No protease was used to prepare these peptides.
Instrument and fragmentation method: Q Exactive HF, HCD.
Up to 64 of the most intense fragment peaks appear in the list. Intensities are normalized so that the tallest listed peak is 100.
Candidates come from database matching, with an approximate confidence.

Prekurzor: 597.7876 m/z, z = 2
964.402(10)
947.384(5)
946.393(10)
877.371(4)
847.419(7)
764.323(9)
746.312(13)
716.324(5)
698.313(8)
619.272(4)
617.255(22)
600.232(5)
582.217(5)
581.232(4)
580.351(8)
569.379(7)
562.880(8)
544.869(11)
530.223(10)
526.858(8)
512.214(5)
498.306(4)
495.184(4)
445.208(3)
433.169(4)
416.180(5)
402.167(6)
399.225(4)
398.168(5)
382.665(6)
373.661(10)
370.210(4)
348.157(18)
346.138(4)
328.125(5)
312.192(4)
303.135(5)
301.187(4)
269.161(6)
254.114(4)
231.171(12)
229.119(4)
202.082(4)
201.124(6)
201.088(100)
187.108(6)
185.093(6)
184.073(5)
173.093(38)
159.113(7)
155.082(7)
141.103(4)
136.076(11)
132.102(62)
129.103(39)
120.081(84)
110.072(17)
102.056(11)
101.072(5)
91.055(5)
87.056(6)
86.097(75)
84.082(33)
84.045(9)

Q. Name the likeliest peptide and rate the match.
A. AEFPSSGSNSVL
Est. probability: 99%

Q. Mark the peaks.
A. [(132.102, "y1+"), (231.171, "y2+"), (847.419, "y9+"), (201.088, "b2+"), (348.157, "b3+"), (445.208, "b4+"), (619.272, "b6+"), (877.371, "b9+"), (964.402, "b10+"), (946.393, "b10-H2O+"), (947.384, "b10-NH3+"), (173.093, "a2+"), (159.113, "int SV-CO"), (184.073, "int SN-H2O"), (185.093, "int PS"), (187.108, "int SV"), (202.082, "int SN"), (346.138, "int SGSN"), (416.180, "int PSSGS"), (530.223, "int PSSGSN"), (84.045, "imm. E-H2O"), (86.097, "imm. L/I"), (87.056, "imm. N"), (102.056, "imm. E"), (120.081, "imm. F")]

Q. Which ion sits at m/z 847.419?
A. m/z 847.419: y9+, the last 9 residues (PSSGSNSVL), charge 1+.